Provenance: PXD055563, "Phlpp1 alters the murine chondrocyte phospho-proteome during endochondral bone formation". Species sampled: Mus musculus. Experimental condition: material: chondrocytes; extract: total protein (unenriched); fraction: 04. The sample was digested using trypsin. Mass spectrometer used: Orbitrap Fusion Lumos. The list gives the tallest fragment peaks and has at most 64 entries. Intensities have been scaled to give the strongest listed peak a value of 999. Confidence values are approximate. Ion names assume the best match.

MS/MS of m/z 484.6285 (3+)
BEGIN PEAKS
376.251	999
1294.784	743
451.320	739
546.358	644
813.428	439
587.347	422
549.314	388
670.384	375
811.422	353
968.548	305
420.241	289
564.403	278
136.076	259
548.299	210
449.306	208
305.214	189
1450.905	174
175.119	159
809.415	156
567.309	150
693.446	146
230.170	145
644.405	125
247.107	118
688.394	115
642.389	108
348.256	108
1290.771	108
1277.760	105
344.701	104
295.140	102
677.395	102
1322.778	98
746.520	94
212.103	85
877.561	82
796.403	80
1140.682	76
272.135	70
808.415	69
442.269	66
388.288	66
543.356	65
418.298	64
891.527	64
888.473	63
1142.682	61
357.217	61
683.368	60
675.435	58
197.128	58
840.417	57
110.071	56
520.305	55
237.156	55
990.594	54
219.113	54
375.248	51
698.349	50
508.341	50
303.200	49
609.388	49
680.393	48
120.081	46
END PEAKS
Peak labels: 451.320 -> y1 +K[TMTpro] | 564.403 -> y2 +L | 693.446 -> y3 +E | 376.251 -> b1 +[TMTpro]-A | 587.347 -> b3 +PN | 688.394 -> b4 +T | 888.473 -> b6 +AE | 675.435 -> y3-18 | 670.384 -> b4-18 | 348.256 -> a1 | 305.214 -> whole tag
First choice: [TMTpro]-APNTAELK[TMTpro] (confident, 99%)
PTMs: a TMTpro tag on the N-terminus and a TMTpro tag on K8 | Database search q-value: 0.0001 | Protein: Transcription factor p65 (Rela, Q04207) | Residues: 188-195 | Organism: Mus musculus